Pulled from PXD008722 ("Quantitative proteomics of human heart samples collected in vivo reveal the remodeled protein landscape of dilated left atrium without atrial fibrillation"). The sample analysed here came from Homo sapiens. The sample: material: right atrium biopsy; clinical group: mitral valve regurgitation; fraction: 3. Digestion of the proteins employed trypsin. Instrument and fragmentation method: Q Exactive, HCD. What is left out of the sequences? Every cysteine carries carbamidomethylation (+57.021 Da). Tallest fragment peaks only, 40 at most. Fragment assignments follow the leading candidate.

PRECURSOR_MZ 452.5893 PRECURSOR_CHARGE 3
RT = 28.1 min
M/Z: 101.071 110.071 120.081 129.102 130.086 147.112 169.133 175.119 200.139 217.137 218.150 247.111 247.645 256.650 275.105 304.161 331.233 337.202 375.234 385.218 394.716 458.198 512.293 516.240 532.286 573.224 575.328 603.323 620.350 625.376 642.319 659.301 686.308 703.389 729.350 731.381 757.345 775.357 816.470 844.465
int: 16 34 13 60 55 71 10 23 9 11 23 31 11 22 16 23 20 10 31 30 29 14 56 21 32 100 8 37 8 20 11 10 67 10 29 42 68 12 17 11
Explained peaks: 101.071 (imm. Q), 110.071 (imm. H), 120.081 (imm. F), 175.119 (y1), 247.645 (y4-H2O++), 256.650 (y4++), 375.234 (y3), 385.218 (b3), 512.293 (y4), 532.286 (b4), 575.328 (a5), 603.323 (b5), 625.376 (y5), 703.389 (a6), 731.381 (b6), 816.470 (a7), 844.465 (b7)
Putative IDs: {"RLN[Deamidated]FAQIHTVR": "90%"}
Molecular formula: C60H98N20O16 | Mass error: -0.7 ppm | Explained intensity: 37% | Cleavages seen: 7 of 10 | Source protein: Dystrophin (DMD, P11532) | Protein's organism: Homo sapiens | Order not fixed by the main ion series: R1-N3, T9-V10